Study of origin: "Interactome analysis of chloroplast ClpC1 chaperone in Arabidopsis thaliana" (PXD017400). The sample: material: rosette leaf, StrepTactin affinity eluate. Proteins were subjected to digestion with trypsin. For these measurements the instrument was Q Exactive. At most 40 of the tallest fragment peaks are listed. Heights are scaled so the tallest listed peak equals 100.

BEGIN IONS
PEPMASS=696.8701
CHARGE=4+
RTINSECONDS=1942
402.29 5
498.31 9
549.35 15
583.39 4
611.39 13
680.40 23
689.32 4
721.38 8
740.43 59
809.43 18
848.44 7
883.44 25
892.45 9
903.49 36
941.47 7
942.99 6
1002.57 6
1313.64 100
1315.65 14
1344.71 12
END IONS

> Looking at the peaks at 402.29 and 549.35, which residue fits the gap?
Gap: 147.06 | Match: phenylalanine (F) | Residue mass: 147.07

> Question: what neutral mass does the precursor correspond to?
The calculation (m/z − 1.00728) × 4 returns 2783.451 Da.

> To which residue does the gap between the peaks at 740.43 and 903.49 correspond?
Observed difference: 163.06. Matching residue: tyrosine (Y). Residue mass: 163.06.

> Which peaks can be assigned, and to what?
y3 = 402.29; b4 = 498.31; y4 = 549.35; a5 = 583.39; b5 = 611.39; y5 = 680.40; y11(2+) = 721.38; b6 = 740.43; y6 = 809.43; y14-17(2+) = 883.44; b7 = 903.49; y15(2+) = 941.47; b8 = 1002.57; y10 = 1313.64

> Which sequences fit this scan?
RDILLEYVQNVKPEFMEMFVKR
Confidence in the match: 99%

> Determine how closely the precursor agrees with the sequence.
m/z (calc) = 696.8698; error = +0.4 ppm.

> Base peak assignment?
Peak at m/z 1313.64, assigned y10: the last 10 residues (PEFMEMFVKR), charge 1+.